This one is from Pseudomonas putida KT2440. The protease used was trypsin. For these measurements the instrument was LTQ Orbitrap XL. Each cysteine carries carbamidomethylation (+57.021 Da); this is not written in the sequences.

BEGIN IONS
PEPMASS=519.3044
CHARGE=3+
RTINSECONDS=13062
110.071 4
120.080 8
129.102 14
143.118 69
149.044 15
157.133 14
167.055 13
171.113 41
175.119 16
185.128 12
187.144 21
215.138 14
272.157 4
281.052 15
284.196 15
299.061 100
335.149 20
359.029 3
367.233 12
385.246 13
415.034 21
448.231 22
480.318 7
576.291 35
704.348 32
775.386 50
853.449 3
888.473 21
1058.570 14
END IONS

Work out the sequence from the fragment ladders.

The precursor's neutral mass is 1554.891 Da, given m/z 519.3044 and charge 3+.

Here is the y series, read from the C-terminus and starting from water plus a proton (19.018):
y1 175.119: +156.101 = R
y2 335.149: +160.030 = C(+57.02)
y3 448.231: +113.082 = L/I
y4 576.291: +128.060 = Q
y5 704.348: +128.057 = Q
y6 775.386: +71.038 = A
y7 888.473: +113.087 = L/I
y9 1058.570: +170.097 = possibly A + V, or G + L/I
MH+ - last y ion: 497.33 = a stretch of undetermined residues

b series, reading in from the N-terminus, initial value a proton (1.007):
b2 171.113: +170.106 = possibly A + V, or G + L/I
b3 284.196: +113.083 = L/I
b4 385.246: +101.050 = T

Joining the ladders at b 385.246 and y 1058.570: 113.09 = L/I

Sequence with mass gaps: [170.106]LTL[170.097]LAQQLCR. Read L as L or I.

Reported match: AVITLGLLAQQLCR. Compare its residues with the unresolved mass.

AV weighs 170.106, for the gap of 170.106.
GL weighs 170.106, for the gap of 170.097.
Calculated mass 1554.892 Da; observed 1554.891 Da.

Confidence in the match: 99%
Identified fragments: 143.118 a2, 157.133 int LA-CO, 171.113 b2, 175.119 y1, 185.128 int LA, 187.144 int IT-CO, 215.138 int IT, 284.196 b3, 335.149 y2, 367.233 b4-H2O, 385.246 b4, 448.231 y3, 480.318 b5-H2O, 576.291 y4, 704.348 y5, 775.386 y6, 888.473 y7, 1058.570 y9